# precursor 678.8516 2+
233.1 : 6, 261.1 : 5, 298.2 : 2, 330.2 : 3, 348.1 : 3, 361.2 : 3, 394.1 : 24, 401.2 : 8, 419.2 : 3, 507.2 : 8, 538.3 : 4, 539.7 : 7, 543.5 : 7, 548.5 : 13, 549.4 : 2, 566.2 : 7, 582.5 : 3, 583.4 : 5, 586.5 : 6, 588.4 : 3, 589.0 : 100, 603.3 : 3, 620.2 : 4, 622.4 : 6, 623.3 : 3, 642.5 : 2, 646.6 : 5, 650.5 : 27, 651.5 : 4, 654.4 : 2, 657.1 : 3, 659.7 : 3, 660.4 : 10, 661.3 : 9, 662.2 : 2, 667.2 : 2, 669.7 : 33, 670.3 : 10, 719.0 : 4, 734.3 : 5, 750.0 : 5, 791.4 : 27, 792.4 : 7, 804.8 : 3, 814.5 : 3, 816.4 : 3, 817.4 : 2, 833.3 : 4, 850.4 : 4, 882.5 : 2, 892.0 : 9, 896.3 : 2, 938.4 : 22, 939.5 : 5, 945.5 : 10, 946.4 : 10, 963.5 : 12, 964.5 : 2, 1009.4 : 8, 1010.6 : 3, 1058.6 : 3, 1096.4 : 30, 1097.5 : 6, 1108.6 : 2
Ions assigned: a2 (233.1), b2 (261.1), b3-H2O (330.2), b3 (348.1), y3 (394.1), b4-H2O (401.2), b4 (419.2), y4 (507.2), a5 (538.3), b5 (566.2), y5-NH3 (603.3), y5 (620.2), b6 (623.3), precursor-H2O^2+ (669.7), y6 (734.3), y7 (791.4), y7 isotope (792.4), b8-NH3 (833.3), b8 (850.4), y8 (938.4), y8 isotope (939.5), b9-H2O (945.5), b9 (963.5), b9 isotope (964.5), y9 (1009.4), y9 isotope (1010.6), y10 (1096.4), y10 isotope (1097.5)
Assignment: IFSAFGNILSC[+57.0215]K (confidence 50%) or LFSAFGNILSC[+57.0215]K (confidence 50%)

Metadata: Experimental condition: run type: standard; material: synthetic tryptic peptide pool. Mass spectrometer Orbitrap Fusion ETD, fragmentation CID. Fragments were measured at unit resolution, so match them within 0.5 m/z. Origin: chemical peptide synthesis.